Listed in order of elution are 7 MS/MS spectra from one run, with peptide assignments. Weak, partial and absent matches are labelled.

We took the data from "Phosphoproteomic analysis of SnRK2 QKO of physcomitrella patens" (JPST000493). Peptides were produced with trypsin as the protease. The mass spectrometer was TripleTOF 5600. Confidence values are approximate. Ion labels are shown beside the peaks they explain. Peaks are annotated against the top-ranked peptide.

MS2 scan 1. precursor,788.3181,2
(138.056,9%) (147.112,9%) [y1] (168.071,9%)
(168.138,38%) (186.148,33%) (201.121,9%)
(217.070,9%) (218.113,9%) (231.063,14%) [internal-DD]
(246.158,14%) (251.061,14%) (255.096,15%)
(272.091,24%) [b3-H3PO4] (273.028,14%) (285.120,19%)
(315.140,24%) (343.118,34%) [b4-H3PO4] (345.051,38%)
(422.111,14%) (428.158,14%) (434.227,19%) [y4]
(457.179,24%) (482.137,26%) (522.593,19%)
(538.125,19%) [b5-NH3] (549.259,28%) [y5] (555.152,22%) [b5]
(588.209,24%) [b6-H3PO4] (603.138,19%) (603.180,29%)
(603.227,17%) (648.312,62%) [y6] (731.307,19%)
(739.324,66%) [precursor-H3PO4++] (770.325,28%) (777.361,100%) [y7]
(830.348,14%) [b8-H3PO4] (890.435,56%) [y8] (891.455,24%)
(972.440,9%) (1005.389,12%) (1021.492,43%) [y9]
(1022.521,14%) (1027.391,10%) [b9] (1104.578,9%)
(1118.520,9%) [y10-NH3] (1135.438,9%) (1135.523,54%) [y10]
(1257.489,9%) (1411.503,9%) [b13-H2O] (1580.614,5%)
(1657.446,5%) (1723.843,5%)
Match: S(+79.97)DSANMLEVDDATK
Conf.: fair
Alternative assignments: SDS(+79.97)ANMLEVDDATK - speculative

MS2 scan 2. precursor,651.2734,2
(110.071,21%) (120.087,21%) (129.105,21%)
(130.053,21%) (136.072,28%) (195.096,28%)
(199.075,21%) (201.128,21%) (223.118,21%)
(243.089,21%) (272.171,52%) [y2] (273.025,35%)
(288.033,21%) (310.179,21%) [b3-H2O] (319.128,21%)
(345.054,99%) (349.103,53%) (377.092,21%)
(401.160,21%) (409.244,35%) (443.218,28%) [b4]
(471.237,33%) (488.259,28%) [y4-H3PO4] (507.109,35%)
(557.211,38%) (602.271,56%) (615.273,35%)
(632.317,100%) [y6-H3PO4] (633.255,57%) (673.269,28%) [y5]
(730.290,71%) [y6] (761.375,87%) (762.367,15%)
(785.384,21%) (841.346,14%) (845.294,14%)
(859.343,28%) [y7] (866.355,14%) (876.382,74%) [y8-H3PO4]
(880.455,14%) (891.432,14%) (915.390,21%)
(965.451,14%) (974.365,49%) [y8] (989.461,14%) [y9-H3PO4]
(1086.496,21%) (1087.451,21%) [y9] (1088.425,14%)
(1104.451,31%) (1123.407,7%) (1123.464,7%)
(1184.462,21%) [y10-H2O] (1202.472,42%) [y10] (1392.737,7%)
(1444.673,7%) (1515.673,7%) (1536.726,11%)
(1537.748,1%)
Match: VDLDEGSFS(+79.97)PR
Conf.: firm
Modified residues: phosphorylation on S9 | Monoisotopic mass: 1300.5337 Da | Backbone bonds with an ion: 7 of 10 | Residues whose order the peaks leave open: S7-S9, P10-R11

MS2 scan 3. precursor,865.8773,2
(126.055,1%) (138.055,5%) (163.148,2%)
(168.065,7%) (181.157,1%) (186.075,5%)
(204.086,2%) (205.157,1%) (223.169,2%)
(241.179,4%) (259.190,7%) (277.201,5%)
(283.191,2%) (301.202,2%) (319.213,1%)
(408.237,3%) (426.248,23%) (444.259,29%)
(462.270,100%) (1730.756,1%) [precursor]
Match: EQFES(+79.97)PVAAEESTVK
Conf.: speculative
Alternative assignments: EQFESPVAAEES(+79.97)TVK - speculative; EQFESPVAAEEST(+79.97)VK - speculative

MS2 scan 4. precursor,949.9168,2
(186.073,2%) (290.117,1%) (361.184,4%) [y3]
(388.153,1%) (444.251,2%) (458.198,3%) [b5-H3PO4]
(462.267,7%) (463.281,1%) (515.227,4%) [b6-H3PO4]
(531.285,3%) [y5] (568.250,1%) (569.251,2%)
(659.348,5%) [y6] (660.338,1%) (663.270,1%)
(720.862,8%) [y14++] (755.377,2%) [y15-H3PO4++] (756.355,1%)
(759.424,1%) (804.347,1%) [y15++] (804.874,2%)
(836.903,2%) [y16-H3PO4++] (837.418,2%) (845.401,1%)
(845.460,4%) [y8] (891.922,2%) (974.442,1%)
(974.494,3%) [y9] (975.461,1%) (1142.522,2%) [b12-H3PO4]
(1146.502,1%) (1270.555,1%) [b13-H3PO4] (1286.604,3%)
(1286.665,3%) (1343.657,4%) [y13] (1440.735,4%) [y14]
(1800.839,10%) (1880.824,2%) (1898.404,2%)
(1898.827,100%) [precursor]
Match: AGYS(+79.97)PGPSQESVQGLADR
Conf.: firm
Modified residues: phosphorylation on S4 | Monoisotopic mass: 1897.8207 Da | Backbone bonds with an ion: 8 of 17 | Residues whose order the peaks leave open: A1-Y3, G6-Q9, S11-V12, G14-L15, A16-R18

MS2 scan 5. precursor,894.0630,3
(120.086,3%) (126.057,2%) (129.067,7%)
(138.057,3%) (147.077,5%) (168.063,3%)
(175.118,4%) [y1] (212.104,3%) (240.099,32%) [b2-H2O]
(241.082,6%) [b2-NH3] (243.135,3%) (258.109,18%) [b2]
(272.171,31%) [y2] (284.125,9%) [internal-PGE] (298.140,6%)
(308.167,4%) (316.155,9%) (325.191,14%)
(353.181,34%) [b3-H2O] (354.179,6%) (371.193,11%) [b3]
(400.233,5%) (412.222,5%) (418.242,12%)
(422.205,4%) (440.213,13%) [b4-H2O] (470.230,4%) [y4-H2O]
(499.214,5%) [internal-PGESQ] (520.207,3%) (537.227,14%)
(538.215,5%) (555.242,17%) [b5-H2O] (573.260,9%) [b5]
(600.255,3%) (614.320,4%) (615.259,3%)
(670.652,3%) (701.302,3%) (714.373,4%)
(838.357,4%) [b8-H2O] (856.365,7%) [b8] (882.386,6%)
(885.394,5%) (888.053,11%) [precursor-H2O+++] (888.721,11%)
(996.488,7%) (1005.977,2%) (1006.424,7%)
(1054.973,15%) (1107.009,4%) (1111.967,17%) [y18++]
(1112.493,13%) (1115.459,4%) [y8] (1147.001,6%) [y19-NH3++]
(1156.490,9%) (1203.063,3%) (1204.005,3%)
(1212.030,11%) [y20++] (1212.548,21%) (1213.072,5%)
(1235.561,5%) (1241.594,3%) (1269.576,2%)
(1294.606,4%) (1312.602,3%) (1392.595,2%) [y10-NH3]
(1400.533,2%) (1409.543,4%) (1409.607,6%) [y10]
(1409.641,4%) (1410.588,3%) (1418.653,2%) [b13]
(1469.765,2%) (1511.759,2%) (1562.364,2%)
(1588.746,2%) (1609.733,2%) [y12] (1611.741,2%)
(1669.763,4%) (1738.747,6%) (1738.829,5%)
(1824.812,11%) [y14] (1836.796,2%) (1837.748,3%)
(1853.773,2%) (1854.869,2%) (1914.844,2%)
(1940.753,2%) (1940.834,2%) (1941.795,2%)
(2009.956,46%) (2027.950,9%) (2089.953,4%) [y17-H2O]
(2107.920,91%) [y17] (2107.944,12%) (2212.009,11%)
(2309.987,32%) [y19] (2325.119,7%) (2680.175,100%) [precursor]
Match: EQLSDPGESQTVFFNNY(+79.97)RESPR
Conf.: tentative
Alternative assignments: EQLSDPGESQTVFFNNYRES(+79.97)PR - tentative

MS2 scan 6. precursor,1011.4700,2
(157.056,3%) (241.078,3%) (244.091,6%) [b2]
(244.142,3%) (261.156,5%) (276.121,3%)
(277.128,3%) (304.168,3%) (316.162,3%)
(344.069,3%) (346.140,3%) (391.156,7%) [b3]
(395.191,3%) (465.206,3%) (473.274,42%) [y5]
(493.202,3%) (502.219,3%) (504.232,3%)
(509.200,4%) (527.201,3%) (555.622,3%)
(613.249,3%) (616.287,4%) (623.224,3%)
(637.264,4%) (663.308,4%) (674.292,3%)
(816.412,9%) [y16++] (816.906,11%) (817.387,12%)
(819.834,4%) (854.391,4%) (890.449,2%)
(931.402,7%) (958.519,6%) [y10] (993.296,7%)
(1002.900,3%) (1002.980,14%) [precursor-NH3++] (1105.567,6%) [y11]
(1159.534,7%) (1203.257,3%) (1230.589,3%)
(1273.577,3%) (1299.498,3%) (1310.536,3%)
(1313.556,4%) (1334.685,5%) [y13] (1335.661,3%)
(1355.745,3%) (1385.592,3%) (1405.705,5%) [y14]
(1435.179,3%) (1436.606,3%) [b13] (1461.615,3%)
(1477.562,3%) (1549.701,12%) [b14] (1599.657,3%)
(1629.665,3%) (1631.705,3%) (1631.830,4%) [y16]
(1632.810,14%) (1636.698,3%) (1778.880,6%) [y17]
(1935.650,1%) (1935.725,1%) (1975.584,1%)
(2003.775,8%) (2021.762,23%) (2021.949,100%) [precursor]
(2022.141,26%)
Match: NEFPEANDFGSEVIPGATK
Conf.: good
Modified residues: none | Monoisotopic mass: 2020.9378 Da | Backbone bonds with an ion: 8 of 18 | Residues whose order the peaks leave open: N1-E2, P4-E5, N7-D8, G10-V13, P15-K19

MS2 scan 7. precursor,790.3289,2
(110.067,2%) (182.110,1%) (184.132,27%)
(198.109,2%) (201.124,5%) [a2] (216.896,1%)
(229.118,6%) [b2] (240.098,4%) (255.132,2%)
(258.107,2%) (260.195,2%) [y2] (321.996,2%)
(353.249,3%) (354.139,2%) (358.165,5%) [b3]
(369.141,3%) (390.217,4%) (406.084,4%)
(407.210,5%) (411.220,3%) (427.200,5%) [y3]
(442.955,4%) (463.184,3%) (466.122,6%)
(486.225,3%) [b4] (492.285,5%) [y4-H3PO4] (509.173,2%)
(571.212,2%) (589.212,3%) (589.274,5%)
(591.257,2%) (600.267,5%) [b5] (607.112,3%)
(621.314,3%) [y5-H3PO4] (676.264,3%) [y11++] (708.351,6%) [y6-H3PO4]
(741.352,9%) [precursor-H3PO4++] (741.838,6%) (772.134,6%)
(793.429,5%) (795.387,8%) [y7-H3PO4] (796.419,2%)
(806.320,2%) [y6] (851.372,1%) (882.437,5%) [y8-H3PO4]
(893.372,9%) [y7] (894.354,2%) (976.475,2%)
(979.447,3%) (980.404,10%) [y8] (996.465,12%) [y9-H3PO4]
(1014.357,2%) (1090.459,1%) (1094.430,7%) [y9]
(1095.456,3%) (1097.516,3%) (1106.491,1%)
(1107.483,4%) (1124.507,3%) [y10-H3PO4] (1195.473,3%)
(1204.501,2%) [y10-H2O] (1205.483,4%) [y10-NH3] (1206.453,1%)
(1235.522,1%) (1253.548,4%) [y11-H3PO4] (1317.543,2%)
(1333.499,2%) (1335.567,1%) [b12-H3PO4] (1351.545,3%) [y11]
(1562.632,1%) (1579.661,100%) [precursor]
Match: VEEQNSSSEYS(+79.97)IK
Conf.: firm
Modified residues: phosphorylation on S11 | Monoisotopic mass: 1578.6451 Da | Backbone bonds with an ion: 8 of 12 | Residues whose order the peaks leave open: V1-E2, S8-Y10, I12-K13